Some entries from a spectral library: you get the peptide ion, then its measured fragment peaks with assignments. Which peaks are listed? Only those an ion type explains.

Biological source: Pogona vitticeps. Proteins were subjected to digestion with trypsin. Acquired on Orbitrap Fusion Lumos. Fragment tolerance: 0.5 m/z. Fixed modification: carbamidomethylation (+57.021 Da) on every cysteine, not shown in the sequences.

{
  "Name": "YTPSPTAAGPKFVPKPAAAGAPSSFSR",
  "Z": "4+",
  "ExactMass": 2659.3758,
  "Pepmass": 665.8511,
  "mz_array": [237.15,265.16,560.04,625.04,647.35,672.47,680.44,681.57,718.52,738.41,767.24,799.69,808.42,879.57,950.45,1021.55,1053.55,1106.81,1118.56],
  "intensity_array": [19,11,27,10,13,14,34,14,18,100,39,97,28,19,14,11,18,11,27],
  "label": ["a2","b2","y12²⁺","y19³⁺","b6","y14²⁺ or y21³⁺","y6","y6 iso1","b7","y23³⁺","y24³⁺","y25³⁺","y8","y9","y10","y11","b11-H2O","y23²⁺","y12"]
}
P(correct): 0.99

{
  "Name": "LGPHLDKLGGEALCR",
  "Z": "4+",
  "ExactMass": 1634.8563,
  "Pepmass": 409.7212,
  "mz_array": [175.20,335.23,377.26,381.32,405.32,448.27,457.22,502.32,508.50,519.34,559.56,607.43,616.51,648.38,676.09,685.05,705.38,762.43,875.50,1003.61,1118.60],
  "intensity_array": [12,51,10,14,11,37,100,14,73,44,24,10,34,18,9,52,21,91,29,8,13],
  "label": ["y1","y2","a4","b7²⁺","b4","y3","y12³⁺ or b9-H2O²⁺","y9²⁺ or y4-NH3","y14³⁺","y4","b11²⁺","y11-H2O²⁺","y11²⁺","y5","y12-H2O²⁺","y12²⁺","y6","y7","y8","y9","y10"]
}
P(correct): 0.99

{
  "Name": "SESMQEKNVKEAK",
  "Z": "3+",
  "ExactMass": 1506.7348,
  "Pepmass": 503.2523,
  "mz_array": [189.15,217.12,304.17,329.22,347.19,473.49,475.33,497.27,528.57,537.55,603.03,637.51,646.52,688.44,711.00,816.46,817.37,927.57,945.52,1073.66],
  "intensity_array": [20,14,3,2,4,3,5,14,12,9,14,16,100,7,13,7,2,3,8,4],
  "label": ["a2","b2","b3","y3-H2O","y3","y8²⁺","y4","p-H2O³⁺","y9-H2O²⁺","y9²⁺","y10²⁺","y11-H2O²⁺ or b11-NH3²⁺","y11²⁺","y6","y12²⁺","y7","y7 iso1","y8-H2O","y8","y9"]
}
P(correct): 0.99

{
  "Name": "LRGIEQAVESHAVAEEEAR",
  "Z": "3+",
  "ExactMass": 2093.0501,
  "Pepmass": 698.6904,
  "mz_array": [246.24,375.36,384.94,434.51,504.33,506.41,550.05,569.48,601.93,610.89,614.59,633.32,637.55,646.40,663.90,693.00,695.90,704.38,731.67,740.50,768.50,785.45,796.20,803.45,860.64,867.56,874.49,913.21,925.22,996.54,1011.50,1065.58,1083.59,1098.53,1227.55,1326.66],
  "intensity_array": [18,6,11,6,9,22,22,8,22,37,10,23,8,62,5,32,28,58,16,8,35,5,12,88,12,22,100,12,27,49,22,23,68,22,22,5],
  "label": ["y2","y3","b7²⁺","b8²⁺","y4","y9²⁺","y10²⁺","b5","b11-H2O²⁺","b11²⁺","y11²⁺","y5","b12-H2O²⁺","b12²⁺","y12²⁺","p-H2O³⁺","b13²⁺","y6","b14²⁺","a7","b7","y7-H2O","b15²⁺","y7","b16²⁺","b8","y8","y17²⁺","b17²⁺","b9","y9","b10-H2O","b10","y10","y11","y12"]
}
P(correct): 0.99